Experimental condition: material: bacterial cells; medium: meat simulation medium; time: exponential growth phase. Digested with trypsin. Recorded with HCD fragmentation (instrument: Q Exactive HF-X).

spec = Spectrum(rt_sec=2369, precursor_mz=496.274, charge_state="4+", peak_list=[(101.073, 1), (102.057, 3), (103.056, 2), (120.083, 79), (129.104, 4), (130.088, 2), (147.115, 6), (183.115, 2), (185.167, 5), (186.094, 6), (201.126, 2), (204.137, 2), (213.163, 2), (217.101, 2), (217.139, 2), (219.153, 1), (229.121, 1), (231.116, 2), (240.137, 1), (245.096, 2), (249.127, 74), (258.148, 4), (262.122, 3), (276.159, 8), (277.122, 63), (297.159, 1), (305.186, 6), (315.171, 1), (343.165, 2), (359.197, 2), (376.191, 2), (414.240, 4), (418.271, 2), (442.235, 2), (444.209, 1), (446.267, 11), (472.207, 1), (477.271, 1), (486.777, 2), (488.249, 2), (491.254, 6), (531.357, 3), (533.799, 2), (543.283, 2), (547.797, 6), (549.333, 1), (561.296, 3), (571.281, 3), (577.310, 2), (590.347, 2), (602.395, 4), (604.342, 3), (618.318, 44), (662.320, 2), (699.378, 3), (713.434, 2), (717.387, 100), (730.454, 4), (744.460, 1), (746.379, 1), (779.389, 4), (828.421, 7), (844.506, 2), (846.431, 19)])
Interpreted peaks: y1 +K = 147.115, y3 +GT = 305.186, y6 +NNE = 662.320, y13^2+ = 699.378, b9^2+ = 491.254, b10^2+ +L = 547.797, b11^2+ +I = 604.342, y1-H2O = 129.104, y1-NH3 = 130.088, immonium E = 102.057, immonium F = 120.083
Sequence: SPFRPTTHGLILNNEGTK
Match confidence: 90%
PTMs: none
Molecular formula: C87H140N26O27
Monoisotopic mass: 1981.0381 Da
Matched intensity: 22%
Backbone bonds with an ion: 7 of 17
Protein match: Nucleoside deaminase (RAK27_11455, A0AAW9JUK0)
Species: Carnobacterium maltaromaticum
Likely interfering peptide: FNQALITGK, 2+, precursor 496.29. Ions: y2 = 204.137, b2 = 262.122, y4 = 418.271, y5 = 531.357, y6 = 602.395, y7 = 730.454, y8 = 844.506